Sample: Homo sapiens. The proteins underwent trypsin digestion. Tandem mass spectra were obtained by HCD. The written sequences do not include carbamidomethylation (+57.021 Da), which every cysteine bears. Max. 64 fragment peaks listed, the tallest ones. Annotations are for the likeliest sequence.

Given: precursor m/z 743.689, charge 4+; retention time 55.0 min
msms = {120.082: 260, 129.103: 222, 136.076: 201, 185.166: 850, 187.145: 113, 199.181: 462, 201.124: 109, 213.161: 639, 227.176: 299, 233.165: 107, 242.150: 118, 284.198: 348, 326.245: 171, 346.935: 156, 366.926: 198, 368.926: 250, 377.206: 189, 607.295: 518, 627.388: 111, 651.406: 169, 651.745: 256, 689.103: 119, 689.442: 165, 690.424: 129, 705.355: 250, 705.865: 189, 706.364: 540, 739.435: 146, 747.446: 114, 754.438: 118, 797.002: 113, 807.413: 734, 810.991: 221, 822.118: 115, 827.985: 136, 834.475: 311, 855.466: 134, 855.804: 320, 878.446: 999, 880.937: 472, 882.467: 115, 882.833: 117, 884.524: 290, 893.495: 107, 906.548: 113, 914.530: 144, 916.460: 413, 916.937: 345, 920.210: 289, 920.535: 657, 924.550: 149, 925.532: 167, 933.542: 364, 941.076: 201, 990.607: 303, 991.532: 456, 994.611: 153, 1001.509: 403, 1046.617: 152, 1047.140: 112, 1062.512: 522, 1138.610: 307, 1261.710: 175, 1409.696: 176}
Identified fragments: 377.206: y3 +TEK, 607.295: y5 +TE, 706.364: y6 +V, 807.413: y7 +T, 878.446: y8 +A, 991.532: y9 +I, 1138.610: y10 +F, 920.210: y24+++, 213.161: b2 +LV, 326.245: b3 +L, 994.611: b9, 990.607: b17++, 1047.140: b18++ +I, 129.103: y1-H2O, 185.166: a2, 284.198: internal LIG, 120.082: imm(F)
Call: LVLIGRNLDKDILKQLFIATVTETEK picked at isotope +1 (90%)
Elemental formula: C135H232N34O40
Theoretical neutral mass: 2969.7165 Da
Matched intensity: 41%
Backbone bonds with an ion: 10 of 25